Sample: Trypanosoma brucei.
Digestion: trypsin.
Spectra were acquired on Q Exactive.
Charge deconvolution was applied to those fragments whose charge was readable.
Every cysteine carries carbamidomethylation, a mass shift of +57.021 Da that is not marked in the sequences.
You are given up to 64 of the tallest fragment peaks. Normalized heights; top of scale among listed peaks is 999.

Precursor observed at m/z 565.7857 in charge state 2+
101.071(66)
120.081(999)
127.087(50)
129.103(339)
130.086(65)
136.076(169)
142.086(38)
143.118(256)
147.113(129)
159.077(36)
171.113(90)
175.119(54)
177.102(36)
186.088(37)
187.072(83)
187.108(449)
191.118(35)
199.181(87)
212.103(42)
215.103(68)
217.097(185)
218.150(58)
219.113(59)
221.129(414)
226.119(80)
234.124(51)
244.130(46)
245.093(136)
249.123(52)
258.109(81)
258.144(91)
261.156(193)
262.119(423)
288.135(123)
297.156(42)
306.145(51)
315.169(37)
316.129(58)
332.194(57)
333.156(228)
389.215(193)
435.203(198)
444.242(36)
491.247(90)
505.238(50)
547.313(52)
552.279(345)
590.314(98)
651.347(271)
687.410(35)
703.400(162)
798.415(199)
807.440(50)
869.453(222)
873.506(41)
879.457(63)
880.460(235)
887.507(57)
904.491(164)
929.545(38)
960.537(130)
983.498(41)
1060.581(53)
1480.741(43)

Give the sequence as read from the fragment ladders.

The precursor's neutral mass is 1129.557 Da, given m/z 565.7857 and charge 2+.

Start at 19.018 (water plus a proton) and follow the y series from the C-terminus:
y1 147.113: +128.095 = K
y2 261.156: +114.043 = N
y3 332.194: +71.038 = A
y4 389.215: +57.021 = G
y5 552.279: +163.064 = Y
y6 651.347: +99.068 = V
y7 798.415: +147.068 = F
y8 869.453: +71.038 = A
y9 983.498: +114.045 = N
Gap from the last y ion to MH+: 147.07 = F

b ladder, read from the N-terminal end, beginning with a proton (1.007):
b2 262.119: +261.112 = a gap consistent with F + N
b3 333.156: +71.037 = A

The sequence assigned to this spectrum is FNAFVYGANK, and its computed mass is 1129.556 Da.

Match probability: 99%
Explained peaks: y1+ = 147.113, y2+ = 261.156, y3+ = 332.194, y4+ = 389.215, y5+ = 552.279, y6+ = 651.347, y7+ = 798.415, y8+ = 869.453, y9+ = 983.498, b2+ = 262.119, b3+ = 333.156, y1-H2O+ = 129.103, y1-NH3+ = 130.086, y2-NH3+ = 244.130, y3-NH3+ = 315.169, b2-NH3+ = 245.093, b3-NH3+ = 316.129, a2+ = 234.124, internal-NA = 186.088, internal-AF-CO = 191.118, internal-AF = 219.113, imm(F) = 120.081, imm(Y) = 136.076